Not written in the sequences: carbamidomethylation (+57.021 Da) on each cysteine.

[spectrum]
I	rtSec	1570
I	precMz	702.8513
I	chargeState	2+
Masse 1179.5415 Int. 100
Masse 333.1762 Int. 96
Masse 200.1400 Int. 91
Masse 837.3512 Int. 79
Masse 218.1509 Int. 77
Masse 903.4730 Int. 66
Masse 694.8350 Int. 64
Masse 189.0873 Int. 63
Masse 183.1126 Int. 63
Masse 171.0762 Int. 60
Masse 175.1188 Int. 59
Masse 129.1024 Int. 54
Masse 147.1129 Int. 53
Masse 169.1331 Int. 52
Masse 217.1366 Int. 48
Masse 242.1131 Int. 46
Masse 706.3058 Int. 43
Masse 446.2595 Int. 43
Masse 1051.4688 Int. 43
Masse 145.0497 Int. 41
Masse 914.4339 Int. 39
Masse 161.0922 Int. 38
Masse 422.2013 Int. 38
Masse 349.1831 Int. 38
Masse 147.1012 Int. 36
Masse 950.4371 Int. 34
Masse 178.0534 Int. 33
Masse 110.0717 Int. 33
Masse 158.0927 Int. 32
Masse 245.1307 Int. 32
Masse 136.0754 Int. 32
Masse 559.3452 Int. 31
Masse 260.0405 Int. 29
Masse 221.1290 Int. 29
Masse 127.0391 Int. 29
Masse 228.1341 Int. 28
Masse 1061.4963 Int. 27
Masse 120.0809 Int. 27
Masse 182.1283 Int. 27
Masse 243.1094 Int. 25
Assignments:
y1: 147.1129
y2: 218.1509
y3: 333.1762
y4: 446.2595
y5: 559.3452
y8: 903.4730
b2: 189.0873
y1-H2O: 129.1024
y2-H2O: 200.1400
b2-H2O: 171.0762
b3-H2O: 242.1131
a2: 161.0922
Potential peptides:
* TSANQTQDIIDAK: near certain
PTMs: none
Chemical formula: C57H97N17O24
Calculated monoisotopic mass: 1403.6892 Da
Precursor error: -0.8 ppm
Explained intensity: 38%
Observed mass: 1403.688 Da
Order not shown by the fragments: T1-S2, A3-Q5, T6-D8

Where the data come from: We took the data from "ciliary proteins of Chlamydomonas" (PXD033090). Species sampled: Chlamydomonas reinhardtii. Experimental condition: strain: 21gr (CC-1690, mt+); genotype: wild type; material: cilia. The protease used was trypsin. Spectra from Q Exactive HF, fragmentation method HCD.